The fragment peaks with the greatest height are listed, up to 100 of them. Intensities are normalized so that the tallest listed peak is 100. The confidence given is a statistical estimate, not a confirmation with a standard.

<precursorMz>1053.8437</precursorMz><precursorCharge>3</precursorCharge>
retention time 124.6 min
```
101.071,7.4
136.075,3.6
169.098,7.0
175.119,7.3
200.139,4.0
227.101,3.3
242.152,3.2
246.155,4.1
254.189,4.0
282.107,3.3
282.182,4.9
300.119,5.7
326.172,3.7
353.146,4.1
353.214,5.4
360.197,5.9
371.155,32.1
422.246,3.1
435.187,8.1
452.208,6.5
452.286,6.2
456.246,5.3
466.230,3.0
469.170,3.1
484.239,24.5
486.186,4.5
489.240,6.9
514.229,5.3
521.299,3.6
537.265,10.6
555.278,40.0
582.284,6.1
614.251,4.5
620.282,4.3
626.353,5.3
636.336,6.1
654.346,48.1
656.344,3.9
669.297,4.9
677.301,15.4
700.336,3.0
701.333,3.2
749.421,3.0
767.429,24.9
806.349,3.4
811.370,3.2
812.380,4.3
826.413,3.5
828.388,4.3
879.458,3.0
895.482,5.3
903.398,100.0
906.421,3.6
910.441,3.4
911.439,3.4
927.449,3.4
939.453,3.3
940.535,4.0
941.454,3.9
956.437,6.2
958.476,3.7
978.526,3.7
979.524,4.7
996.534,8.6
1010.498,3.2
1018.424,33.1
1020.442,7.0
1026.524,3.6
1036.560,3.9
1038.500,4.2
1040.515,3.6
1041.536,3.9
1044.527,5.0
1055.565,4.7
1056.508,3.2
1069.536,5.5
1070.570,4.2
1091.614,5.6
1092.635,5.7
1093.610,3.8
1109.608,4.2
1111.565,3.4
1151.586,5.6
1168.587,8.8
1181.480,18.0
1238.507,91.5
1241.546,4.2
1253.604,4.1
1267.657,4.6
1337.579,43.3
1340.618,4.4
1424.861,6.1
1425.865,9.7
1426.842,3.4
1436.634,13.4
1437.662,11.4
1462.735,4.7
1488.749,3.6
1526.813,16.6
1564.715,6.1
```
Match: DSPAIAVIQTLQDNGAQVVGYDPEGMENAR as its M+1 isotope, 0.90
Chemical formula: C133H212N38O49S | Theoretical neutral mass: 3157.4986 Da | Intensity explained: 71% | Backbone bonds with an ion: 23 of 29 | Observed mass: 3158.509 Da (M+1 peak) | Order taken from the database: D1-P3, Q12-A16
Peak identities:
ion	m/z
Q immonium	101.071
Y immonium	136.075
internal PA	169.098
y1	175.119
internal PE	227.101
y2	246.155
b3-H2O	282.107
internal PAI	282.182
b3	300.119
b4-H2O	353.146
y3	360.197
b4	371.155
internal VGYD	435.187
y8++	452.208
internal PAIAV	452.286
a5	456.246
b5-H2O	466.230
b5	484.239
y4	489.240
b6-H2O	537.265
b6	555.278
y5	620.282
a7	626.353
b7-H2O	636.336
b7	654.346
y12++	669.297
y6	677.301
b8-H2O	749.421
b8	767.429
y7	806.349
b9	895.482
y8	903.398
b10-H2O	978.526
b10-H2O iso1	979.524
b10	996.534
y9	1018.424
b11-H2O	1091.614
b11	1109.608
y10	1181.480
y11	1238.507
y12	1337.579
y13	1436.634
y14	1564.715

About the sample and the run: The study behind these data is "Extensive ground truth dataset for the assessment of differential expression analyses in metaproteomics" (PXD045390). The proteins were cleaved with trypsin. Which instrument and fragmentation? Orbitrap Exploris 480 and HCD.